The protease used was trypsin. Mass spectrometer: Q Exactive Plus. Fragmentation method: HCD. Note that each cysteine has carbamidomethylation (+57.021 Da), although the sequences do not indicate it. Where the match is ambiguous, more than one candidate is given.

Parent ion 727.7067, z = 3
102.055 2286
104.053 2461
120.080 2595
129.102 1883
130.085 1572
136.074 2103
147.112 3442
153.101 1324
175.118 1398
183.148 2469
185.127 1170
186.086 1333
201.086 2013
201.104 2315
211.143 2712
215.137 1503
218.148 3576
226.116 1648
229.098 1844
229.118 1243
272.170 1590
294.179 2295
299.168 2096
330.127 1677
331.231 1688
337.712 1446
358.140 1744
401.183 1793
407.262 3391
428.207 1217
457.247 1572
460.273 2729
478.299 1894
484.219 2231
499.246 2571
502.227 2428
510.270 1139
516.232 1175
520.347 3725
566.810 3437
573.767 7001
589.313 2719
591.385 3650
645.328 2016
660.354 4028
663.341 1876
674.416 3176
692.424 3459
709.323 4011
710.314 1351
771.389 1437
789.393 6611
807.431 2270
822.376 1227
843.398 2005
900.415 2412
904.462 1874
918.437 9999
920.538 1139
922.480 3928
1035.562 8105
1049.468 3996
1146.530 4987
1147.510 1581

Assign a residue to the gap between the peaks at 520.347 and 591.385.
The spacing of 71.038 matches alanine (A), whose residue mass is 71.037.

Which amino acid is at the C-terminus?
Lysine, symbol K.

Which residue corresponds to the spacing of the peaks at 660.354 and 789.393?
The match is glutamate (E): gap 129.039, residue mass 129.043.

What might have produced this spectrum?
IPPVLATLDDPMEEAEELAK - high, 99%

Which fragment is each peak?
102.055  imm. E
104.053  imm. M
129.102  y1-H2O
130.085  y1-NH3
147.112  y1
183.148  a2
185.127  int LA
201.086  int EA
201.104  int PM-CO
211.143  b2
215.137  int TL
218.148  y2
229.098  int PM
229.118  int LD
294.179  int PPV
330.127  int EEA
331.231  y3
358.140  int PME
407.262  b4
460.273  y4
478.299  int PPVLA
516.232  y9-H2O²⁺
520.347  b5
573.767  y10²⁺
589.313  y5
591.385  b6
660.354  y6
674.416  b7-H2O
692.424  b7
771.389  y7-H2O
789.393  y7
822.376  y15-H2O²⁺
900.415  y8-H2O
918.437  y8
920.538  b9
1035.562  b10
1049.468  y9
1146.530  y10

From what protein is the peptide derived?
RNA helicase (AXG93_2772s1120, A0A176WHC2), residues 524 to 543 (not unique: other genes encoding it, 1).

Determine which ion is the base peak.
The peak at m/z 918.437 is y8: the last 8 residues (EEAEELAK), charge 1+.